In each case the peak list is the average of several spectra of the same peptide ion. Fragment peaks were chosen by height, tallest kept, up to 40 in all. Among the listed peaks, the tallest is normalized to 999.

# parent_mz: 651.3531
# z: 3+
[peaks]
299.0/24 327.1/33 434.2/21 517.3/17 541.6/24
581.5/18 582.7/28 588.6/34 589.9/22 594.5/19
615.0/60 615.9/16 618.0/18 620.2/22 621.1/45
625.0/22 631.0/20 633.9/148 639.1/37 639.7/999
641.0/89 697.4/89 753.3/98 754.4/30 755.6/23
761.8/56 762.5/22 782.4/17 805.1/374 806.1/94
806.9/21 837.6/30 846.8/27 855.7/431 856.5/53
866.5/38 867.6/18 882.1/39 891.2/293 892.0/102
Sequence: GNATSQISLDVLGDIHALK
Confidence: near certain, 99%
Chemical formula: C84H142N24O29
Calculated monoisotopic mass: 1951.0375 Da
Matched intensity: 42%
Bonds covered: 7 of 18
Protein match: Ribosome production factor 2 homolog (SPAC926.08c, Q9UUG1)
Position in protein: 35-53
Taxon: Schizosaccharomyces pombe
Residues whose order the peaks leave open: G1-N2, S5-Q6, S8-V11, G13-K19
Peak identities: 855.7 (y(16)(2+)), 805.1 (y(15)(2+)), 891.2 (y(17)(2+)), 753.3 (y(7)), 641.0 (y(12)(2+)), 697.4 (y(13)(2+)), 866.5 (y(8)), 327.1 (b(4)-NH3), 754.4 (y(7) 13C), 867.6 (y(8) 13C)

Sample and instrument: Source organism: Schizosaccharomyces pombe. Ions fragmented via CID. The fragment scans are low resolution (about ±0.5 m/z).